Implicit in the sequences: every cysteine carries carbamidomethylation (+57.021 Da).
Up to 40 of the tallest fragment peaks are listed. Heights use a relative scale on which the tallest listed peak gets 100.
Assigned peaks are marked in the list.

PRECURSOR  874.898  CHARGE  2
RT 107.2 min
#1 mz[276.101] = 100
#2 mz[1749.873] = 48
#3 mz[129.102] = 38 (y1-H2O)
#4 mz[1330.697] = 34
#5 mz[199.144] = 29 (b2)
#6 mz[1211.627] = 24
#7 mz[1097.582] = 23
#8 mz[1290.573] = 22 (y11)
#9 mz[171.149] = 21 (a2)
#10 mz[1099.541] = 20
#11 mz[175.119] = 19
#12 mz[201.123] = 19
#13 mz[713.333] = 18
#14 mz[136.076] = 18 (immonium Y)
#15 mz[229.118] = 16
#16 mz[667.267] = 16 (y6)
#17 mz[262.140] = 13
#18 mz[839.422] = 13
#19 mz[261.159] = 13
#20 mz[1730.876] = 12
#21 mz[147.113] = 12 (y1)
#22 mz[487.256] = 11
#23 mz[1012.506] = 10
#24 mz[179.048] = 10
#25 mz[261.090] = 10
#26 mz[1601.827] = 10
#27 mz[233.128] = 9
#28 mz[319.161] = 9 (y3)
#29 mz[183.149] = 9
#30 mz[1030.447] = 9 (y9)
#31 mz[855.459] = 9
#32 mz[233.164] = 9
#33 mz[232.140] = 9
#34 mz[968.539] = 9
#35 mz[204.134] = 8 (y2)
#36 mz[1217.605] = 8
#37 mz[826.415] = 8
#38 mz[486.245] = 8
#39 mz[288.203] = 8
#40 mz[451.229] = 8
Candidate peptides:
#1 VVMEPYSYICSTN[Deamidated]GK (prob. 98%)
Matched intensity: 26% | Protein match: Putative geranylgeranyl pyrophosphate synthase (G4VP93) | Location: 17-31

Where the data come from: Source organism: Schistosoma mansoni. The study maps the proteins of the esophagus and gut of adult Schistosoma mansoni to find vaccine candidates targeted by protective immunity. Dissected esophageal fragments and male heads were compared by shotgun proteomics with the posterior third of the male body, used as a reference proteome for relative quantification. Sample conditions: material: male posterior third (back end); time: adult, 45 days after mouse infection; sex: male. Digestion of the proteins employed trypsin.